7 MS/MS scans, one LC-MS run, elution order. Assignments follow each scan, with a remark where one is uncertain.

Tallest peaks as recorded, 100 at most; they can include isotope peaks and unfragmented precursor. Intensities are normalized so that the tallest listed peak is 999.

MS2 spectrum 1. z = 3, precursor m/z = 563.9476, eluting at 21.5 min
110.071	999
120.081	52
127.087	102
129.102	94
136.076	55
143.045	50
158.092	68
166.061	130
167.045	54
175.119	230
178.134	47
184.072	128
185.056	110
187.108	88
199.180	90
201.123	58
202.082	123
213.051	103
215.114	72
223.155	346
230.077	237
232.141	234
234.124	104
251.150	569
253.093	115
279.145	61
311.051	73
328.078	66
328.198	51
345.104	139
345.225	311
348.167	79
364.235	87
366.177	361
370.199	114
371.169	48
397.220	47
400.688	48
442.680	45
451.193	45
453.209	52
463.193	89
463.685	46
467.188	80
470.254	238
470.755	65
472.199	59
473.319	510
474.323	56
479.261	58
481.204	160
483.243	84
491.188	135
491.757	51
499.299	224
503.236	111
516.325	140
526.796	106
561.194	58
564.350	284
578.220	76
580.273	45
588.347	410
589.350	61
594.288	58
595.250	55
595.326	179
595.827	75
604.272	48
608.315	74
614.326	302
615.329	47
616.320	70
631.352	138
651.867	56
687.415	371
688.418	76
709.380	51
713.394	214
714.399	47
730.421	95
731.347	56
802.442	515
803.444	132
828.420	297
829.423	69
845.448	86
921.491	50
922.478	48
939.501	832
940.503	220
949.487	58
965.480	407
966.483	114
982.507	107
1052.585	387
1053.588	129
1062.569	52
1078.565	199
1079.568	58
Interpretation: unassigned
Precursor neutral mass: 1688.821 Da

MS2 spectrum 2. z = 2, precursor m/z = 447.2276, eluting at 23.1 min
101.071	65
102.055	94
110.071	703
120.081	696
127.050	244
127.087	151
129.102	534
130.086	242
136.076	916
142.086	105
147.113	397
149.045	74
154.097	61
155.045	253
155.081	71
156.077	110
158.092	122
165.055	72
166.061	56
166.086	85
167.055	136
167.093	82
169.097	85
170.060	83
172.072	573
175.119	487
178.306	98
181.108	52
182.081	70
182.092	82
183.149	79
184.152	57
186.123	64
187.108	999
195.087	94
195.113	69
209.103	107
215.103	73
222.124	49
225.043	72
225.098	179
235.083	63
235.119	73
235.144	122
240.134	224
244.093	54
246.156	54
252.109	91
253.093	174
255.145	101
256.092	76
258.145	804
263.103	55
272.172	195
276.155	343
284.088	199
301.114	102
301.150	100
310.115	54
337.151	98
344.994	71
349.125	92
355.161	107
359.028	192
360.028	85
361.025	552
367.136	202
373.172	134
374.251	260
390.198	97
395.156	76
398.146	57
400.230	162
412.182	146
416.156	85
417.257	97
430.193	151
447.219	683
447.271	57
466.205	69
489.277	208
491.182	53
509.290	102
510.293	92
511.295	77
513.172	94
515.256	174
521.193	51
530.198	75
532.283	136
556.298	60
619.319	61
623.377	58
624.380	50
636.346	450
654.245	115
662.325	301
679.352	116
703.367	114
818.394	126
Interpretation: DVFDK[Carbamyl]AR - leaning, 75%; none of these - doubtful, 25%
Precursor neutral mass: 892.441 Da
Fragment matches:
y1	175.119
y2	246.156
y3	417.257
y4	532.283
y5	679.352
b2	215.103
y1-NH3	158.092
y3-NH3	400.230
y4-NH3	515.256
y5-NH3	662.325
a2	187.108
imm. F	120.081

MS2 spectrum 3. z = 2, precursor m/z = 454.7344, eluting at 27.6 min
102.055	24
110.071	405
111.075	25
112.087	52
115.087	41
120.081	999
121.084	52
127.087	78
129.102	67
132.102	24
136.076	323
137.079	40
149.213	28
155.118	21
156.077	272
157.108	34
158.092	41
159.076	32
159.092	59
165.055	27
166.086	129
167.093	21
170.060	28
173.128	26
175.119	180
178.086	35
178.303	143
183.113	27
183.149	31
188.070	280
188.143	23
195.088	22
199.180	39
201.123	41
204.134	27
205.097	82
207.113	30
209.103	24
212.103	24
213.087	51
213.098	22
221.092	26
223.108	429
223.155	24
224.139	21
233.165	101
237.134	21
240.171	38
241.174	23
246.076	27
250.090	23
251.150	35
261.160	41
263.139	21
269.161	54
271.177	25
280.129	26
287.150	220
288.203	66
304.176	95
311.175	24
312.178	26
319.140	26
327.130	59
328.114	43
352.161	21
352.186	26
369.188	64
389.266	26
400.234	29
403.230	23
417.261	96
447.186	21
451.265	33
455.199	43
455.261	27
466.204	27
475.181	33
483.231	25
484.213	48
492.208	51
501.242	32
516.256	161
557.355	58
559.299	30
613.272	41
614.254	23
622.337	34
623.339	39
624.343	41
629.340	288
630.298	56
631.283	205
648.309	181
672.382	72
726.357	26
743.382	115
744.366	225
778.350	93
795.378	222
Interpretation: IFRPDNF - tentative, 45%; LFRPDNF - tentative, 45%
Precursor neutral mass: 907.454 Da
Fragment matches, taking the likeliest candidate:
y1	166.086
y2	280.129
y4	492.208
y5	648.309
y6	795.378
b2	261.160
b3	417.261
b5	629.340
b6	743.382
y4-NH3	475.181
y5-H2O	630.298
y5-NH3	631.283
y6-NH3	778.350
b3-NH3	400.234
b6-NH3	726.357
a2	233.165
a3	389.266
int PDN	327.130
int RPD	369.188
int RPDN	483.231
int FRPD	516.256
imm. R-NH3	112.087
imm. F	120.081
imm. F M+1	121.084

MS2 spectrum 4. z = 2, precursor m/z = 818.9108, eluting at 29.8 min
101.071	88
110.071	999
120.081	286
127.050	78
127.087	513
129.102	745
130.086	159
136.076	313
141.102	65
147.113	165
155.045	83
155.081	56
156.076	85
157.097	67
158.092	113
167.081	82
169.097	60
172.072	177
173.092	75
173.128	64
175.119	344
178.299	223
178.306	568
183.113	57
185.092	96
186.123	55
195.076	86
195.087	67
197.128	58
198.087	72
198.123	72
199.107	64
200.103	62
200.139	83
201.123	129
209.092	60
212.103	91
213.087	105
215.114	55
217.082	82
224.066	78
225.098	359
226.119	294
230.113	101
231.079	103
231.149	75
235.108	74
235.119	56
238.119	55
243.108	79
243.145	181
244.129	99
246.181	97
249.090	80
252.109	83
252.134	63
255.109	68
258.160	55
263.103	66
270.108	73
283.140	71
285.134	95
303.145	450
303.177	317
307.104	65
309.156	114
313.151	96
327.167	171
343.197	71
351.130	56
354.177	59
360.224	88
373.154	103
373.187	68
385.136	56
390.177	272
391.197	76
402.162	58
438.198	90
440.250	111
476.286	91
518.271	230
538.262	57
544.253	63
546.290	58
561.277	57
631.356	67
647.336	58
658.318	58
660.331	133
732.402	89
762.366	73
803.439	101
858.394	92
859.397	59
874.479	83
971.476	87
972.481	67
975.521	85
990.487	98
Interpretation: KFDLGNSLDTADNVK - fairly confident, 90%
Calculated mass: 1635.8104 Da
Explained intensity: 16%
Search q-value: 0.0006
Precursor neutral mass: 1635.807 Da
Fragment matches:
y1	147.113
y2	246.181
y3	360.224
y5	546.290
y6	647.336
b3	391.197
b9	990.487
y1-H2O	129.102
y1-NH3	130.086
y3-NH3	343.197
b2-H2O	258.160
b3-H2O	373.187
b6-NH3	658.318
imm. F	120.081

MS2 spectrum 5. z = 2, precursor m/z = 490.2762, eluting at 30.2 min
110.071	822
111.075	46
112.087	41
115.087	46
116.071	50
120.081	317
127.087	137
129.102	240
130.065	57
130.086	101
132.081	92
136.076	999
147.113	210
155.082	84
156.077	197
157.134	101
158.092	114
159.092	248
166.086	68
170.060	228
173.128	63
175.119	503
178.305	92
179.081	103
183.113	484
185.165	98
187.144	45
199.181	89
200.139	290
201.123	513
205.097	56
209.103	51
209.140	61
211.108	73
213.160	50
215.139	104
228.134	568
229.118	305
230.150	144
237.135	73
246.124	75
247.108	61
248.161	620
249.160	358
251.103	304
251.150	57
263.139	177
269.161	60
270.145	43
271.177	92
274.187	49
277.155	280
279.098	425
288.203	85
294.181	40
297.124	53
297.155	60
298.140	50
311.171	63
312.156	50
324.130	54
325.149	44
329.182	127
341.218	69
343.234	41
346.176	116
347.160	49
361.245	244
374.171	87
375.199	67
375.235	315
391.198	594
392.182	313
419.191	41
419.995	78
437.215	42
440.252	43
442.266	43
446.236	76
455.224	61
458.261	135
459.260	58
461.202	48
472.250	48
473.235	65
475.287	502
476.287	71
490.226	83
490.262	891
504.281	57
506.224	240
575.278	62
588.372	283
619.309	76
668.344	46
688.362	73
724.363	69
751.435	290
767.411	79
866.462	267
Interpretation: LDYINITK - confident, 99%
Calculated mass: 978.5386 Da
Explained intensity: 40%
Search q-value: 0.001
Protein match: Pyruvate kinase (O3P69_019659, A0AAW0SXD5)
Taxon: Scylla paramamosain
Precursor neutral mass: 978.538 Da
Fragment matches:
y1	147.113
y2	248.161
y3	361.245
y4	475.287
y5	588.372
y6	751.435
y7	866.462
b2	229.118
b3	392.182
b5	619.309
y1-H2O	129.102
y1-NH3	130.086
y2-H2O	230.150
y3-H2O	343.234
y4-NH3	458.261
b2-H2O	211.108
b3-H2O	374.171
a2	201.123
int NIT-H2O	311.171
int NIT	329.182
int INI	341.218
int YIN	391.198
int INIT	442.266
int YINI	504.281
int DYIN	506.224
imm. Y	136.076
y4-NH3 M+1	459.260
y4 M+1	476.287

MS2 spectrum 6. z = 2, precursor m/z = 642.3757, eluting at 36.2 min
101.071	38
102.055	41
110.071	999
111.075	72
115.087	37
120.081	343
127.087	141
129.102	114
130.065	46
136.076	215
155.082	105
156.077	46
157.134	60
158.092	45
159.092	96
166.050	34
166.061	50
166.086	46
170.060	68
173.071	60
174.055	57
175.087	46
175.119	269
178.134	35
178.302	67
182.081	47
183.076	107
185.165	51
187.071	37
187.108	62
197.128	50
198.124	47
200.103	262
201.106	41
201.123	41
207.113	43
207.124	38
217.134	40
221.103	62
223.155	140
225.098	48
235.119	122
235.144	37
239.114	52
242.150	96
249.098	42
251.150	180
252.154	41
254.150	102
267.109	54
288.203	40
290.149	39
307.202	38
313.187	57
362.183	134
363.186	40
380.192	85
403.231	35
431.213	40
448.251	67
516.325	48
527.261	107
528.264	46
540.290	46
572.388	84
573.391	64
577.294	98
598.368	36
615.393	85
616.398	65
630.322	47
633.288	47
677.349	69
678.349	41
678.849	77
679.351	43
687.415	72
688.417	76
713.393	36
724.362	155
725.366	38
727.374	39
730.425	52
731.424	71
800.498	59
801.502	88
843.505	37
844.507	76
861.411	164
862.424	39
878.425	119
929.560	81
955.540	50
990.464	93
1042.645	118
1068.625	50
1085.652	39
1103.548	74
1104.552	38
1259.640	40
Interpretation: AQLQIDVGK[Carbamyl]IR - tentative, 40%; none of these - tentative, 60%
Precursor neutral mass: 1282.737 Da
Fragment matches:
y1	175.119
y2	288.203
y4	516.325
y5	615.393
y6	730.425
y7	843.505
b2	200.103
b3	313.187
y1-NH3	158.092
y5-NH3	598.368
y6-NH3	713.393
b2-NH3	183.076
imm. Q	101.071
b2 M+1	201.106
y5 M+1	616.398

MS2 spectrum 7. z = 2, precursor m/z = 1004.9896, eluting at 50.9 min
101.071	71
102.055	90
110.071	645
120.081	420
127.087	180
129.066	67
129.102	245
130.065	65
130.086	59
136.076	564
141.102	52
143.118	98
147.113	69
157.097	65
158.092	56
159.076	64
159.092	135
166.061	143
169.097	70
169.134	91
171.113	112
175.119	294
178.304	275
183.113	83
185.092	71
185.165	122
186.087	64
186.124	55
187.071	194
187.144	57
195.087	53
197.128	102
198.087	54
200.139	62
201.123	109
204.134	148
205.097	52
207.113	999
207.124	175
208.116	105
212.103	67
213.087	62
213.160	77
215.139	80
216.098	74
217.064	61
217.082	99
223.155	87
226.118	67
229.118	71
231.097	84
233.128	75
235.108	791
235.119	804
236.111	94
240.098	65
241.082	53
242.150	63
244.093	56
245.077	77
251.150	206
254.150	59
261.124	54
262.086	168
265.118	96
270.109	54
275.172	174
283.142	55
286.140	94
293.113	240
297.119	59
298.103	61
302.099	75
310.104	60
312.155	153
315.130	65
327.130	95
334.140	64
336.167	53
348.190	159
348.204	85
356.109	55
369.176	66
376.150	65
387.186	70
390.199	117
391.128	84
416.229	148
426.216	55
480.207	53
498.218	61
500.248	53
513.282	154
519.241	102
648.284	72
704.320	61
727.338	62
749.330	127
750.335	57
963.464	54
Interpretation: SFLVGEQGLDTLTEEDAGK - confident, 99%
Calculated mass: 2007.9637 Da
Explained intensity: 34%
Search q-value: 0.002
Protein match: Phosphoinositide phospholipase C (O3P69_019311, A0AAW0SVM2)
Taxon: Scylla paramamosain
Precursor neutral mass: 2007.965 Da
Fragment matches:
y1	147.113
y2	204.134
y3	275.172
y4	390.199
y5	519.241
y6	648.284
y7	749.330
y9	963.464
b2	235.108
b3	348.190
y1-H2O	129.102
y1-NH3	130.086
y2-H2O	186.124
a2	207.113
int DAG	244.093
int VGE	286.140
int GEQ-H2O	297.119
int GEQ	315.130
int GLDT	387.186
imm. Q	101.071
imm. E	102.055
imm. F	120.081
a2 M+1	208.116
b2 M+1	236.111
y7 M+1	750.335

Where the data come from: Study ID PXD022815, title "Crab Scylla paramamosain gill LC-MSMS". This one is from Scylla paramamosain. Label-free proteomics of mud crab gills to study responses to low (5 ppt) and high (33 ppt) salinity compared with 25 ppt control, after 6 hours and 10 days of exposure. Three individuals per group were sampled. The sample was digested using trypsin. Instrument and fragmentation method: Orbitrap Fusion Lumos, HCD.